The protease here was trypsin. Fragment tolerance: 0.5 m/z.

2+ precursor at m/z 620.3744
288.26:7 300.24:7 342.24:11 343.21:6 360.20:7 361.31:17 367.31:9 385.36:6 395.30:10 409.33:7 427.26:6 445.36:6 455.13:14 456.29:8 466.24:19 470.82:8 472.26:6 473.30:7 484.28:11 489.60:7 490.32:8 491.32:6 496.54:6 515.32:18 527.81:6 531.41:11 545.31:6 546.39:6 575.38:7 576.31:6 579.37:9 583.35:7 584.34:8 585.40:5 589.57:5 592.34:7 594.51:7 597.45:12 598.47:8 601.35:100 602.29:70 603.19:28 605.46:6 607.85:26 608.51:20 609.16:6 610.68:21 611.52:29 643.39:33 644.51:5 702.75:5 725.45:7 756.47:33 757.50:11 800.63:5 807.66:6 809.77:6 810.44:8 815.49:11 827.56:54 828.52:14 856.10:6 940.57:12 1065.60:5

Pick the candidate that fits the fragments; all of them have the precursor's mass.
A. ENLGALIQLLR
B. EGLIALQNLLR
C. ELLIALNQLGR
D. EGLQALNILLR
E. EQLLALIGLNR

B - EGLIALQNLLR.

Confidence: 99%
Peak annotations: 827.56 -> y7, 756.47 -> y6, 643.39 -> y5, 611.52 -> precursor-18^2, 466.24 -> b5-18, 515.32 -> y4, 828.52 -> y7 13C, 597.45 -> b6, 940.57 -> y8, 757.50 -> y6 13C, 484.28 -> b5, 395.30 -> b4-18, 579.37 -> b6-18, 470.82 -> y8^2, 810.44 -> y7-17, 725.45 -> b7, 300.24 -> b3, 288.26 -> y2, 644.51 -> y5 13C, 1065.60 -> b10